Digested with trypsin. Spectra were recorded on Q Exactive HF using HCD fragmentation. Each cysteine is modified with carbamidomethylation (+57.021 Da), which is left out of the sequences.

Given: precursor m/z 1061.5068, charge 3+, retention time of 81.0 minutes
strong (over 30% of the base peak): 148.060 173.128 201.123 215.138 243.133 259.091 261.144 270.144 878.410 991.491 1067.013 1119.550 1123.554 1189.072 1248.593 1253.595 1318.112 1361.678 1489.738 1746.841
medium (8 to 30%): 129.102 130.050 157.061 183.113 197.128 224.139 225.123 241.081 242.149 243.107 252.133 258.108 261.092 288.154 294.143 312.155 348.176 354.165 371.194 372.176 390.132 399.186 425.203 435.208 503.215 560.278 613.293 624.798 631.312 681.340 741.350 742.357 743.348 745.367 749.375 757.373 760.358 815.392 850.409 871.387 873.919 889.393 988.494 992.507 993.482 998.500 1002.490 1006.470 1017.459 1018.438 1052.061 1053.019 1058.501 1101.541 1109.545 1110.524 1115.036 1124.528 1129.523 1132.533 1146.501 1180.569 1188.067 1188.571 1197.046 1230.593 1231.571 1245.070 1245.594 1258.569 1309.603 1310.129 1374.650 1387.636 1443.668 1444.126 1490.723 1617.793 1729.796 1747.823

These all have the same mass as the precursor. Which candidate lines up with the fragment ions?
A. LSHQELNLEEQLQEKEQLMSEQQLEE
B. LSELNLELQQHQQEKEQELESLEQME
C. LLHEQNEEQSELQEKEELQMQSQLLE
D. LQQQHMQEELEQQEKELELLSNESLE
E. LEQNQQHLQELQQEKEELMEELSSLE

Choose E, LEQNQQHLQELQQEKEELMEELSSLE.

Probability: 99%
Fragment matches: y1-18 = 130.050 | y1 = 148.060 | internal LS-28 = 173.128 | internal LS-18 = 183.113 | internal LS = 201.123 | a2 = 215.138 | b2-18 = 225.123 | internal EE-18 = 241.081 | internal LQ = 242.149 | internal QN = 243.107 | b2 = 243.133 | internal EQ = 258.108 | internal EE = 259.091 | y2 = 261.144 | internal LSS-18 = 270.144 | internal LSS = 288.154 | y3 = 348.176 | b3-17 = 354.165 | b3 = 371.194 | internal EEL = 372.176 | internal MEE = 390.132 | y4 = 435.208 | internal EELM = 503.215 | b9^2 = 560.278 | b5 = 613.293 | b10^2 = 624.798 | b11^2 = 681.340 | b6 = 741.350 | b12^2 = 745.367 | a7 = 850.409 | b14^2 = 873.919 | b7 = 878.410 | b8 = 991.491 | b16-18^2 = 993.482 | b16^2 = 1002.490 | b17-17^2 = 1058.501 | b17^2 = 1067.013 | b9-18 = 1101.541 | b18-17^2 = 1115.036 | b9 = 1119.550 | b18^2 = 1123.554 | b19-17^2 = 1180.569 | b19^2 = 1189.072 | b10-18 = 1230.593 | b10-17 = 1231.571 | b20-17^2 = 1245.070 | b10 = 1248.593 | b20^2 = 1253.595 | b21-17^2 = 1309.603 | b21^2 = 1318.112 | b11 = 1361.678 | b22^2 = 1374.650 | b12 = 1489.738 | b13 = 1617.793 | b14-17 = 1729.796 | b14 = 1746.841